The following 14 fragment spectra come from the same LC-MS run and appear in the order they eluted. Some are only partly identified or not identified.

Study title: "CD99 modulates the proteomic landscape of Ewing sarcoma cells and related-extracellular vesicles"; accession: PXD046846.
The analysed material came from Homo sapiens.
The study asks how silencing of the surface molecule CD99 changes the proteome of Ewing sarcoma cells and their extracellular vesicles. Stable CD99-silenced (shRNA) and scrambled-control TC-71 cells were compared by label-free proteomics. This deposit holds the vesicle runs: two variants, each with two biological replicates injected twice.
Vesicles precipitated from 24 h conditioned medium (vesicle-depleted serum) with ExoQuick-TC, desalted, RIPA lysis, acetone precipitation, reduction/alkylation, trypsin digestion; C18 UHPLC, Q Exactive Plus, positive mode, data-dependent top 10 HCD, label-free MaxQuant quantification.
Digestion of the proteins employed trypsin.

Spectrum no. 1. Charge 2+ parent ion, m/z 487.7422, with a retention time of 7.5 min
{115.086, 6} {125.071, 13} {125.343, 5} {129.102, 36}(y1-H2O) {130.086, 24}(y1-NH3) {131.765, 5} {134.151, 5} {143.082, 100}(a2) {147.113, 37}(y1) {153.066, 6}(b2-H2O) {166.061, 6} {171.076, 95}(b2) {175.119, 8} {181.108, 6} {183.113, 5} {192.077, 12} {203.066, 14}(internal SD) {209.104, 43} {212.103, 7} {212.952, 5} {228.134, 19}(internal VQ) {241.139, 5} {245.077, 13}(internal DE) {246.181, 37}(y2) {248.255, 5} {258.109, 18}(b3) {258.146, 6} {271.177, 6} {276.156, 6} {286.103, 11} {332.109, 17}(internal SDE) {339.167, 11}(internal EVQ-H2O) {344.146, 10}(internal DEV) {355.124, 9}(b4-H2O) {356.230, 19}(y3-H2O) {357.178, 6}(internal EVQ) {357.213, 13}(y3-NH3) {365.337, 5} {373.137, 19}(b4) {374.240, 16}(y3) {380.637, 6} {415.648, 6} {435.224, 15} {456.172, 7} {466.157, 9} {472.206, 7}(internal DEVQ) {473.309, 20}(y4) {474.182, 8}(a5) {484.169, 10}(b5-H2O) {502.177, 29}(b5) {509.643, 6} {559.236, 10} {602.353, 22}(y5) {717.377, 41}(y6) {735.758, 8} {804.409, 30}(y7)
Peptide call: [Delta:H(2)C(2)]-SGSDEVQVK
Confidence: probable
Alternative assignments: -
Mods: an acetaldehyde adduct on the N-terminus
Precursor mass error: -1.8 ppm
Cleavages seen: 7 of 8
Protein: Complement C3 (C3, Q2UVX4)
Position in protein: 1569-1577

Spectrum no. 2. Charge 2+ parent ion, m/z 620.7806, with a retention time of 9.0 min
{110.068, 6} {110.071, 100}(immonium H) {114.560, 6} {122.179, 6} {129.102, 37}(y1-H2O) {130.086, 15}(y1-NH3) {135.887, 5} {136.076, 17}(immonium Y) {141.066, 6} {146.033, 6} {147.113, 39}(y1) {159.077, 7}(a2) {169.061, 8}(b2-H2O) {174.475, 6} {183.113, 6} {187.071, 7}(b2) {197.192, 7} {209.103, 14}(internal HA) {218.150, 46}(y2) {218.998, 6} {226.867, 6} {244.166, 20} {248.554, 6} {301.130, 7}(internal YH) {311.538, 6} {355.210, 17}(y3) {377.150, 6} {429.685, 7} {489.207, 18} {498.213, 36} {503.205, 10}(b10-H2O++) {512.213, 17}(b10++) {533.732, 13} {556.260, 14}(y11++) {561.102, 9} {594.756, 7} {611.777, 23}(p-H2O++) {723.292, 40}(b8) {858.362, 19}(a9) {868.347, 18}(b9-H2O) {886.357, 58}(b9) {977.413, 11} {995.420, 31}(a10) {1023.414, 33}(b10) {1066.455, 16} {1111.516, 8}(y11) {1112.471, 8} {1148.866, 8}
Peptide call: EGGGSLAEYHAK plus a sodium ion in place of a proton (+21.982 Da), site not determined
Confidence: probable
Alternative assignments: -
Protein: Apolipoprotein A-I (APOA1, P15497)
Position in protein: 206-217

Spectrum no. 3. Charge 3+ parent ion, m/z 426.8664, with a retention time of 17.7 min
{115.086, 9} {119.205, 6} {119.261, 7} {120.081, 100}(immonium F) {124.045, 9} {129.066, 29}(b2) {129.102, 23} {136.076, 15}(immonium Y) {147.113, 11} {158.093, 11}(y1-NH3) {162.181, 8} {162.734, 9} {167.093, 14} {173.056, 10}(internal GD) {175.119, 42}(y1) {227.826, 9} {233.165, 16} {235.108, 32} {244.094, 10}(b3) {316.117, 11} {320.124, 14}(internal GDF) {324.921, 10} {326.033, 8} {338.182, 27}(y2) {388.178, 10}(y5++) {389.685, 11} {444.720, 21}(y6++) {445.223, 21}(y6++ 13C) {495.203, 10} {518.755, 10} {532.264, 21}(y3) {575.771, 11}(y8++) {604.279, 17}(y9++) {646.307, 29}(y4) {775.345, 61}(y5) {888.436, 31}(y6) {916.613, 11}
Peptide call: AGDFLENH[Carbamidomethyl]YR
Confidence: probable
Alternative assignments: -
Mods: carbamidomethylation on H8
Precursor mass error: -1.2 ppm
Cleavages seen: 9 of 9
Protein: Complement C3 (C3, Q2UVX4)
Position in protein: 1171-1180

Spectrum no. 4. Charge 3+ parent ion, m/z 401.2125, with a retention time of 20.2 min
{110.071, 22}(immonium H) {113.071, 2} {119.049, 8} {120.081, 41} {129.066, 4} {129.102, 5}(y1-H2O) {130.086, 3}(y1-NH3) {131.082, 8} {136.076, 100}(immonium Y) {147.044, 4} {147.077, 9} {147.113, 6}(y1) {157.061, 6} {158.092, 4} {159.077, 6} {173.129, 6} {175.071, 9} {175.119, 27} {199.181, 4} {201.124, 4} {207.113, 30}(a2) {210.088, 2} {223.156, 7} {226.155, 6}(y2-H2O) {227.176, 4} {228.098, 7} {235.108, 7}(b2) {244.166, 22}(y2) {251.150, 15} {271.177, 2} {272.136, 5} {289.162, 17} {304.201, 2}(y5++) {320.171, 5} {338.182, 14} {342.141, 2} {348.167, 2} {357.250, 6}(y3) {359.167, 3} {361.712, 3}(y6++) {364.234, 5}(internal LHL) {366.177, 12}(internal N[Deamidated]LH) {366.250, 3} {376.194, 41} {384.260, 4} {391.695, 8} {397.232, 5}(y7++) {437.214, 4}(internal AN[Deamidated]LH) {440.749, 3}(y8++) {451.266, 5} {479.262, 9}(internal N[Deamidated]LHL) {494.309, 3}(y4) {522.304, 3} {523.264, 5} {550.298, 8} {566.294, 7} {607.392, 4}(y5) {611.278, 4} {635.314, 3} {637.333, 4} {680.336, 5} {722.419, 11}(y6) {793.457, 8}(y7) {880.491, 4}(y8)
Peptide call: YASSAN[Deamidated]LHLPK
Confidence: secure
Alternative assignments: -
Mods: deamidation on N6
Precursor mass error: +1.5 ppm
Cleavages seen: 9 of 10
Protein: Alpha-1-antiproteinase (SERPINA1, P34955)
Position in protein: 302-312

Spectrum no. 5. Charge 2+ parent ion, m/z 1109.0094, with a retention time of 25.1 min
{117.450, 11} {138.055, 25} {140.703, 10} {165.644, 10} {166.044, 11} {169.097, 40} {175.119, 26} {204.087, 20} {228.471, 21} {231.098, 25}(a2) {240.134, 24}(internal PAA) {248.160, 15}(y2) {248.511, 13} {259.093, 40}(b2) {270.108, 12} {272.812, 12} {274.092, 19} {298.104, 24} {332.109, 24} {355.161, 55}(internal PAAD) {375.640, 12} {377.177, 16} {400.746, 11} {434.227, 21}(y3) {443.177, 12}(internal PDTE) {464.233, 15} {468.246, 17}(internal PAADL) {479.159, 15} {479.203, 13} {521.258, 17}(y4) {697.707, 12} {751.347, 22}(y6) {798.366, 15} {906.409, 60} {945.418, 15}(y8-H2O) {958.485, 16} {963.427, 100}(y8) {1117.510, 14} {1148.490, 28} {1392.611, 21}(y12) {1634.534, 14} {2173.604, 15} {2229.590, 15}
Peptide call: EEVPAADLSDQVPDTESE[Carbamidomethyl]TK
Confidence: outside chance
Alternative assignments: -

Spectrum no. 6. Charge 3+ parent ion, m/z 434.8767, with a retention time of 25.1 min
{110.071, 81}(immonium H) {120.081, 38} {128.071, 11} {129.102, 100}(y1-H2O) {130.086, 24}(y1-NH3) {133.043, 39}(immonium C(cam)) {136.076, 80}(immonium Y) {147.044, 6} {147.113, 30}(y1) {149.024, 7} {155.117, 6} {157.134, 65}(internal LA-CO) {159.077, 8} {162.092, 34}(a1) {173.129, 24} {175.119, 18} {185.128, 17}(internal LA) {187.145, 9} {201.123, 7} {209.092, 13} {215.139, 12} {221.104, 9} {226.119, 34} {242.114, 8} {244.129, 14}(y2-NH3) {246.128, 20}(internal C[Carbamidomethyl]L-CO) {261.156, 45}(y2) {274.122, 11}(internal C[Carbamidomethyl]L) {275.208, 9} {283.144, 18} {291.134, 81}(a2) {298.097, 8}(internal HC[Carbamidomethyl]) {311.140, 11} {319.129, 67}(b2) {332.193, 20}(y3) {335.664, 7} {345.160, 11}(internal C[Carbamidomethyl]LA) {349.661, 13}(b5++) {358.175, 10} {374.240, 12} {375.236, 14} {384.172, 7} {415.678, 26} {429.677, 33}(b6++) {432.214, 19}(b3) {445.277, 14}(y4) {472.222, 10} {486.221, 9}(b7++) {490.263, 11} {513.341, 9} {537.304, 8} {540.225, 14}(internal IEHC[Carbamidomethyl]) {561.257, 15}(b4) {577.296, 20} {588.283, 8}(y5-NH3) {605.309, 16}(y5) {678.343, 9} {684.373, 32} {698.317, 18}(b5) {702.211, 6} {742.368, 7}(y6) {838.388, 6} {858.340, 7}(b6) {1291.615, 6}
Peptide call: [Delta:H(2)C(2)]-YEIEHC[Carbamidomethyl]LANK
Confidence: probable
Alternative assignments: -
Mods: an acetaldehyde adduct on the N-terminus and carbamidomethylation on C6
Precursor mass error: +0.7 ppm
Cleavages seen: 8 of 9
Protein: Alpha-2-macroglobulin (A2M, Q7SIH1)
Position in protein: 558-567

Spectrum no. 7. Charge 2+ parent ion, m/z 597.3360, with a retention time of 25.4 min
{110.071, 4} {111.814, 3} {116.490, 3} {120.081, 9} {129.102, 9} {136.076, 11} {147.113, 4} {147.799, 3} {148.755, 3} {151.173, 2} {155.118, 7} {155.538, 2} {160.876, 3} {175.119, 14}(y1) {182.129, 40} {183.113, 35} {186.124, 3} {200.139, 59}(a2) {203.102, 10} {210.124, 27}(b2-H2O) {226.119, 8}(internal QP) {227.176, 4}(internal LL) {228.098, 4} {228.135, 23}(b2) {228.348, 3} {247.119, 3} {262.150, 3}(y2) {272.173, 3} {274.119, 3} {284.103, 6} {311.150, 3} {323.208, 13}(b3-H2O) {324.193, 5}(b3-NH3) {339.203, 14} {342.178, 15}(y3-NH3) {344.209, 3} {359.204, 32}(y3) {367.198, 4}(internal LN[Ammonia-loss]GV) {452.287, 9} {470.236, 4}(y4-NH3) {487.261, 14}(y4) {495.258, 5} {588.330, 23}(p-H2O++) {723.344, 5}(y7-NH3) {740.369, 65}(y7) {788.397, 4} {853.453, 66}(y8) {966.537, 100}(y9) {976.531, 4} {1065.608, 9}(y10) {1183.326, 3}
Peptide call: QVLLN[Ammonia-loss]GVQPSR
Confidence: favoured
Alternative assignments: -

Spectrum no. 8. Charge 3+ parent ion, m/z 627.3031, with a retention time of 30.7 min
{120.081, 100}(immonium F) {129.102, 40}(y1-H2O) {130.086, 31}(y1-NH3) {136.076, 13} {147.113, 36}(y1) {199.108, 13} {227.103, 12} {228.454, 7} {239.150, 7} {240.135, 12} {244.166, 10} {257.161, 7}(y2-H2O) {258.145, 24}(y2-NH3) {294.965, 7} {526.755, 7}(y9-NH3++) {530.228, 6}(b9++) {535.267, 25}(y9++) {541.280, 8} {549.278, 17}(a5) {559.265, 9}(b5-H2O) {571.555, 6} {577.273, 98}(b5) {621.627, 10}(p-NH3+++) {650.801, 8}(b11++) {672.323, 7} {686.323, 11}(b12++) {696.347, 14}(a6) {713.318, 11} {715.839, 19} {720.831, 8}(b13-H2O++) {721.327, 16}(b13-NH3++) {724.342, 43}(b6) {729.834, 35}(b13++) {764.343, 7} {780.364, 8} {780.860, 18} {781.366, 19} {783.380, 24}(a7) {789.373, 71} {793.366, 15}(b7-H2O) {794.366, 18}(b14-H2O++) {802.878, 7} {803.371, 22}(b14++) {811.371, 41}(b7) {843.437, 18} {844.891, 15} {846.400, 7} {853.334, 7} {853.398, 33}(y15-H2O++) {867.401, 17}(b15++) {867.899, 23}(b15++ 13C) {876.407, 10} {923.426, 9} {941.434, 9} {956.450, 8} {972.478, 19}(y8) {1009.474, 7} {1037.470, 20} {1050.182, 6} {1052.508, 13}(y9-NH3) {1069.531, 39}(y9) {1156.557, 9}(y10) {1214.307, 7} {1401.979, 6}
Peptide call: RFGSEFSPELQASFQK, carrying a sodium ion in place of a proton (+21.982 Da) at an undetermined site
Confidence: probable
Alternative assignments: -
Protein: Hemoglobin fetal subunit beta (P02081)
Position in protein: 116-131

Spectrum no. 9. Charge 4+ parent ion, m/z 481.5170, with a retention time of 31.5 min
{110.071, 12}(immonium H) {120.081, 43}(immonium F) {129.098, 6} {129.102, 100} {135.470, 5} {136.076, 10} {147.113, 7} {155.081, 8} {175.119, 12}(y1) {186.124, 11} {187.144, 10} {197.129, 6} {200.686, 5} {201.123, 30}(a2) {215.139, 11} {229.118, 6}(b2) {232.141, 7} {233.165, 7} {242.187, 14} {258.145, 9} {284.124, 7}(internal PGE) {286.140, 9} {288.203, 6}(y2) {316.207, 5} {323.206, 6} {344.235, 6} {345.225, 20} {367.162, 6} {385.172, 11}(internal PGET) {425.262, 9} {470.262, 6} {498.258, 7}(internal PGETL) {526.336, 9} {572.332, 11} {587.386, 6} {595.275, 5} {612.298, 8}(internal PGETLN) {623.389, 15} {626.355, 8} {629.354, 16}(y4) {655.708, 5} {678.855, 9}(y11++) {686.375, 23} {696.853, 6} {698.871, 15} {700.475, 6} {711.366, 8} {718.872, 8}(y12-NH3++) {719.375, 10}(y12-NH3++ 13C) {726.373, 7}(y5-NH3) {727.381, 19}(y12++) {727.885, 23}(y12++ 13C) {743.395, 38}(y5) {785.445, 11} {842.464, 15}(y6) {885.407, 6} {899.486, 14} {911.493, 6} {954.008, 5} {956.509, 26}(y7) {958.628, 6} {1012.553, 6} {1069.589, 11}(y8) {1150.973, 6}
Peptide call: VELKPGETLNVNFH[Carbamidomethyl]LR
Confidence: uncertain
Alternative assignments: VELKPGE[Carbamidomethyl]TLNVNFHLR [outside chance]

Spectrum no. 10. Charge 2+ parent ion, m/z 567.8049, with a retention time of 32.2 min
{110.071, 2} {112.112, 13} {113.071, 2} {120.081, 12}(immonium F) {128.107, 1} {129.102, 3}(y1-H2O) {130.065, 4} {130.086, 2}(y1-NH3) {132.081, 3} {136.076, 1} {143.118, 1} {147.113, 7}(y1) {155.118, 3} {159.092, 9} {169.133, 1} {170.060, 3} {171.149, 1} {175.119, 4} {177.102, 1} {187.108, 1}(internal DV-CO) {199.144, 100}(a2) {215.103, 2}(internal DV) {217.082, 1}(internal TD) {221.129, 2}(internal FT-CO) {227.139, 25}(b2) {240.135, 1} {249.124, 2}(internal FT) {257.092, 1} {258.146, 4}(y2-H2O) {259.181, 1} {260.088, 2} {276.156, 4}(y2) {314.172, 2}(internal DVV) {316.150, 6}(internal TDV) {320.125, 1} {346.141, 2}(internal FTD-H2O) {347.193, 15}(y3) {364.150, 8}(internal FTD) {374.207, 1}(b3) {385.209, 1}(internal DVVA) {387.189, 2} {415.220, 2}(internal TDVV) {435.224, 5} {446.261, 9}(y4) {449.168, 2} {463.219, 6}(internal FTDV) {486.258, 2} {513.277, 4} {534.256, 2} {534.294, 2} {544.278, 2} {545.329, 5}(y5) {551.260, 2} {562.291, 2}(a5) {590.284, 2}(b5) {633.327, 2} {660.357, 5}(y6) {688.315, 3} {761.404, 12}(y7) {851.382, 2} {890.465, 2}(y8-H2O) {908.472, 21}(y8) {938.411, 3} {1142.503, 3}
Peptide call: [Delta:H(2)C(2)]-SLFTDVVAEK
Confidence: favoured
Alternative assignments: -

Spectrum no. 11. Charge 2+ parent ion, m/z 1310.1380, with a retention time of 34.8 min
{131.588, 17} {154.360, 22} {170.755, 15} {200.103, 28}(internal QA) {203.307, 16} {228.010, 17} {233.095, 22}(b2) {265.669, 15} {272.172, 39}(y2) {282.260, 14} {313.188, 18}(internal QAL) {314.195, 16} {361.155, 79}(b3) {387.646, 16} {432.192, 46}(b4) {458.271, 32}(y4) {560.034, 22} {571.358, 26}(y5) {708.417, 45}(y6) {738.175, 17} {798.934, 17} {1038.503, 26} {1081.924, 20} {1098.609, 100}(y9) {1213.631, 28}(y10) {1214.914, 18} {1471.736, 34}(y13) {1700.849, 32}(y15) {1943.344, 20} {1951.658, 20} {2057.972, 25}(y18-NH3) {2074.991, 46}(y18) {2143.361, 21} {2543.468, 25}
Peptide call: TMQALPYNTQGNSN[Deamidated]NYLHLSVPR
Confidence: secure
Alternative assignments: -
Mods: deamidation on N14
Precursor mass error: +2.6 ppm
Cleavages seen: 12 of 22
Protein: Complement C3 (C3, Q2UVX4)
Position in protein: 438-460

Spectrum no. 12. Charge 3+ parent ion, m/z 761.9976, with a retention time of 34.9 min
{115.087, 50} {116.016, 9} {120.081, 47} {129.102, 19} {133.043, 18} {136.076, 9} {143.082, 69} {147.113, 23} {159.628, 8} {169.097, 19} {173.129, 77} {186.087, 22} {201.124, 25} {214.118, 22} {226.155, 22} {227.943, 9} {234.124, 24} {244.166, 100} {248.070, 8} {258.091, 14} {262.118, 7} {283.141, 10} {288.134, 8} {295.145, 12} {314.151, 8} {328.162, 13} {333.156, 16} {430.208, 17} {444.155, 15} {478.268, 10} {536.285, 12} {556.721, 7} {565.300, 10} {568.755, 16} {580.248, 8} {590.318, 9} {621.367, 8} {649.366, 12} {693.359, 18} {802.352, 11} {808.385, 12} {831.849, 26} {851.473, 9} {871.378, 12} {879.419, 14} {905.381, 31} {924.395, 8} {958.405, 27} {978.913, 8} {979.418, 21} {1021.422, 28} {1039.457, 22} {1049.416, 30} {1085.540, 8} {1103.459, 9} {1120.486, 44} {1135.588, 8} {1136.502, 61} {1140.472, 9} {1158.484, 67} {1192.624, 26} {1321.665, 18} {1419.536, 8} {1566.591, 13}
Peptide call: no reliable match

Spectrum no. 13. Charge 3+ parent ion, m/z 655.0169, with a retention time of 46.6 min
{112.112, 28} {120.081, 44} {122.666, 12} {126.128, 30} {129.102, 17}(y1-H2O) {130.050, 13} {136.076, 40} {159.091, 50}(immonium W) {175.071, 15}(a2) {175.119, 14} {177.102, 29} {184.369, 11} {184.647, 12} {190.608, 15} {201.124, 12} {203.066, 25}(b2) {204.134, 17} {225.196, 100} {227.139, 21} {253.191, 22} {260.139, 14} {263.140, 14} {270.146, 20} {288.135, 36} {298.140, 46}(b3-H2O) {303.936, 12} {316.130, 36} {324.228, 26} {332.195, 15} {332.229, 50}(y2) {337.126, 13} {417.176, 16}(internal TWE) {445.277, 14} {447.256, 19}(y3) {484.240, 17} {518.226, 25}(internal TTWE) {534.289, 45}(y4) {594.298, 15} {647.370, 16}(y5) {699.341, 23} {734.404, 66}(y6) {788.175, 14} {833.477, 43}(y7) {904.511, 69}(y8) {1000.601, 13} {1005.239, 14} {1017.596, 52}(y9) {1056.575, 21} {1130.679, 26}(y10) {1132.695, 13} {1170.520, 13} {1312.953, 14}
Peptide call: DSITTWEILAVSLSDK[Carbamidomethyl]K
Confidence: uncertain
Alternative assignments: DSITTWEILAVSLSDKK[Carbamidomethyl] [outside chance]

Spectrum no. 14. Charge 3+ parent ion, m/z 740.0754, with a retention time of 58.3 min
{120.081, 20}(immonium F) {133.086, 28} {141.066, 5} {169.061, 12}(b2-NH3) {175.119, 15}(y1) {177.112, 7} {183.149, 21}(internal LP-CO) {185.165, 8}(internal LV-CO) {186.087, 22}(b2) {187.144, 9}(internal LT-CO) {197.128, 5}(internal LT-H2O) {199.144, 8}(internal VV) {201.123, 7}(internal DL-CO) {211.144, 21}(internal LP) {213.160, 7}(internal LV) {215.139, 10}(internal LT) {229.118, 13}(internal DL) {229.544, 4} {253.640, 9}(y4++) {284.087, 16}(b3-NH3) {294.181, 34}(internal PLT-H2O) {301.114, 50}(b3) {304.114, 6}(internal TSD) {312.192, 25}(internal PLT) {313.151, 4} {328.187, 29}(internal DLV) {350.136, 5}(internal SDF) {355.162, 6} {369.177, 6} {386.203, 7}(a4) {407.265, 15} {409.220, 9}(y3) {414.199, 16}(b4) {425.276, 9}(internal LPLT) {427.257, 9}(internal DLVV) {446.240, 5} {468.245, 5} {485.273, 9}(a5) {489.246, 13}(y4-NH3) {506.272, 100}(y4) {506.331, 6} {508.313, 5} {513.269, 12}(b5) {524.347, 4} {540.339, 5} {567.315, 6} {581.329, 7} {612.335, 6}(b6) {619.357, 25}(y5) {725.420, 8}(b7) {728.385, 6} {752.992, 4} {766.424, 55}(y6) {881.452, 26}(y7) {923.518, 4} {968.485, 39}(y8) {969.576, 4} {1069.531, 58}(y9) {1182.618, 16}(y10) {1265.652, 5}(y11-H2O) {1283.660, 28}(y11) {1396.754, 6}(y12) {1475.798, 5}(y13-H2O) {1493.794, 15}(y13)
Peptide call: GQDLVVLPLTITSDFIPSFR
Confidence: secure
Alternative assignments: -
Mods: none
Precursor mass error: -0.1 ppm
Cleavages seen: 17 of 19
Protein: Complement C3 (C3, Q2UVX4)
Position in protein: 509-528